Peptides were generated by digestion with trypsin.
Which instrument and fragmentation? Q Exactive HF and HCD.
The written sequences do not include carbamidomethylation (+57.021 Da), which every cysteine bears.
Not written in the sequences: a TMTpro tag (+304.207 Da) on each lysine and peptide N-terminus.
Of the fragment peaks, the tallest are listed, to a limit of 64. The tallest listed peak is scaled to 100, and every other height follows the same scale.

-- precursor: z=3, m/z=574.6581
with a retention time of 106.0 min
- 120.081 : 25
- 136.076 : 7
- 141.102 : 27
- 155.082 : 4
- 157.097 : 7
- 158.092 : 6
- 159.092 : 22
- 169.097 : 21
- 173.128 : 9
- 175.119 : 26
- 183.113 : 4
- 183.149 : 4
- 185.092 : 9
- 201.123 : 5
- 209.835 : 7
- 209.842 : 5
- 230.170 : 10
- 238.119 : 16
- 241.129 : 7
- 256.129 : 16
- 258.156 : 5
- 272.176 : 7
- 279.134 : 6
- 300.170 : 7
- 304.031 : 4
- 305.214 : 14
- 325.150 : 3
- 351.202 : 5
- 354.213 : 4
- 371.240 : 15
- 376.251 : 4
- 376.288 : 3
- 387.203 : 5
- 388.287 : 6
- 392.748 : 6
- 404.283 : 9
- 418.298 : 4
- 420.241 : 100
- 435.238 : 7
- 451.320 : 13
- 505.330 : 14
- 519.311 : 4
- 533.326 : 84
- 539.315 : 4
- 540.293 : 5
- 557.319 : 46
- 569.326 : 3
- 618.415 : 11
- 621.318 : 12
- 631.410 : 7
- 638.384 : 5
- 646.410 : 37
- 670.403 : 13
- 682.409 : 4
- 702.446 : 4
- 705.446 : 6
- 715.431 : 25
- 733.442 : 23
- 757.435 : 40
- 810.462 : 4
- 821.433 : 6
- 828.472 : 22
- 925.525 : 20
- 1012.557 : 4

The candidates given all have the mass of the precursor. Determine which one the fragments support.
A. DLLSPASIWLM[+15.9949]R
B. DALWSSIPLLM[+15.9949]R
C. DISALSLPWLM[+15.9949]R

(A)

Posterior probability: 99%
Matched peaks: 175.12 [y1]; 435.24 [y3]; 621.32 [y4]; 821.43 [y6]; 420.24 [b1]; 533.33 [b2]; 646.41 [b3]; 733.44 [b4]; 158.09 [y1-NH3]; 258.16 [y2-CH4SO]; 371.24 [y3-CH4SO]; 557.32 [y4-CH4SO]; 670.40 [y5-CH4SO]; 757.44 [y6-CH4SO]; 828.47 [y7-CH4SO]; 925.53 [y8-CH4SO]; 1012.56 [y9-CH4SO]; 715.43 [b4-H2O]; 505.33 [a2]; 618.42 [a3]; 705.45 [a4]; 141.10 [int(PA-CO)]; 157.10 [int(SP-CO)]; 169.10 [int(PA)]; 173.13 [int(LS-CO)]; 183.11 [int(LS-H2O)]; 185.09 [int(SP)]; 201.12 [int(LS)]; 238.12 [int(SPA-H2O)]; 256.13 [int(SPA)]; 272.18 [int(IW-CO)]; 300.17 [int(IW)]; 387.20 [int(SIW)]; 159.09 [immonium W]; 305.21 [cleaved tag]